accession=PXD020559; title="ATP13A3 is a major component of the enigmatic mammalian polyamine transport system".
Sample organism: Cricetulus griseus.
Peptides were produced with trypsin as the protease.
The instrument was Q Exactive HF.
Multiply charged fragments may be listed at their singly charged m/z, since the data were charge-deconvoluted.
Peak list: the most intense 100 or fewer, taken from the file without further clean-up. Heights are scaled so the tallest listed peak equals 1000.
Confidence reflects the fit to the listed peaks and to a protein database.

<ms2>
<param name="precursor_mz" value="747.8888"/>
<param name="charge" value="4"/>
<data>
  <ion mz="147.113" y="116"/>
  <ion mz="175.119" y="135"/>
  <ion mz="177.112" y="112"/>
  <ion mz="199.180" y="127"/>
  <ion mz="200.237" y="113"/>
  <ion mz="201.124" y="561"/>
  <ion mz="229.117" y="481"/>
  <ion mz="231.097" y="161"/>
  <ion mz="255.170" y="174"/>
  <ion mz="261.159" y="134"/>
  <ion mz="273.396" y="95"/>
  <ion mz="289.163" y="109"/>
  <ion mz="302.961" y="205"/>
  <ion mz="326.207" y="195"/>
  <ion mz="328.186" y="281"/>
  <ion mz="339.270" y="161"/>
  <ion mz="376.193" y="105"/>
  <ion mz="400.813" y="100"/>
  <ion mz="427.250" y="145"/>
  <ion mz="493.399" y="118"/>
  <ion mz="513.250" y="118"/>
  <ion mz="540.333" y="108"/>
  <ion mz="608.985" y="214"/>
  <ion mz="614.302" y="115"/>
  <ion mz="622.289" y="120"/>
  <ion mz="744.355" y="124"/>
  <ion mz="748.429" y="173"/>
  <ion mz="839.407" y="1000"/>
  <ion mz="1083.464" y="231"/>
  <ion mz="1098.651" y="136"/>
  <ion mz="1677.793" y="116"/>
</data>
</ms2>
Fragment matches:
175.119	y(1)
289.163	y(2)
376.193	y(3)
513.250	y(4)
614.302	y(5)
839.407	y(7)
1083.464	y(9)
744.355	y(13) 2+
229.117	b(2)
328.186	b(3)
427.250	b(4)
540.333	b(5)
201.124	a(2)
231.097	internal-ET
261.159	internal-LF
Best candidate: DLVVLLFETALLSSGFSLEDPQTHSNR
Confidence: probable, 90%
PTMs: none
Elemental formula: C133H210N34O44
Monoisotopic mass: 2987.5240 Da
Precursor error: +0.7 ppm
Share of listed intensity explained: 63%
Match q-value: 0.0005
Neutral mass: 2987.526 Da